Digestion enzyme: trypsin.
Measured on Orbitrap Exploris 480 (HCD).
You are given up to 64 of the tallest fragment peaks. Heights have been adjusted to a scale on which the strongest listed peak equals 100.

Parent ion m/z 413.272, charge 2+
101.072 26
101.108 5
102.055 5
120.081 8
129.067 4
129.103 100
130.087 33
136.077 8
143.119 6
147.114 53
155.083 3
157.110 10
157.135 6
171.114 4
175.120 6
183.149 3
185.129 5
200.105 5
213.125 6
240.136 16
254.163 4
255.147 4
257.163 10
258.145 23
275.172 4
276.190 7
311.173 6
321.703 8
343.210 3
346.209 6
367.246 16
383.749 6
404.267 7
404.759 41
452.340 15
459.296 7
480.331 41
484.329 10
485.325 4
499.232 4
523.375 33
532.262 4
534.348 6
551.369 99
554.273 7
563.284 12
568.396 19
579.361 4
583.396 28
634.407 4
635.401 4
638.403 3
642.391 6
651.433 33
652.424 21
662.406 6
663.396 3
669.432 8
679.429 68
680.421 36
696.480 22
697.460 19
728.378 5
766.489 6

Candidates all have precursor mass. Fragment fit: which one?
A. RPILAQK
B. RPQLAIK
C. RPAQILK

A
Matches among the b and y ions: 11 for A, 4 for B and 4 for C.

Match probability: 0.99
Fragment annotation: 101.07 (immonium Q); 101.11 (immonium K); 129.10 (y1-18); 130.09 (y1-17); 147.11 (y1); 157.14 (int. LA-28); 185.13 (int. LA); 200.11 (int. AQ); 254.16 (b2); 257.16 (y2-18); 258.15 (y2-17); 275.17 (y2); 276.19 (b5^2); 346.21 (y3); 367.25 (b3); 404.27 (p-18^2); 404.76 (p-17^2); 452.34 (a4); 459.30 (y4); 480.33 (b4); 523.38 (a5); 534.35 (b5-17); 551.37 (b5); 651.43 (a6); 662.41 (b6-17); 669.43 (y6); 679.43 (b6)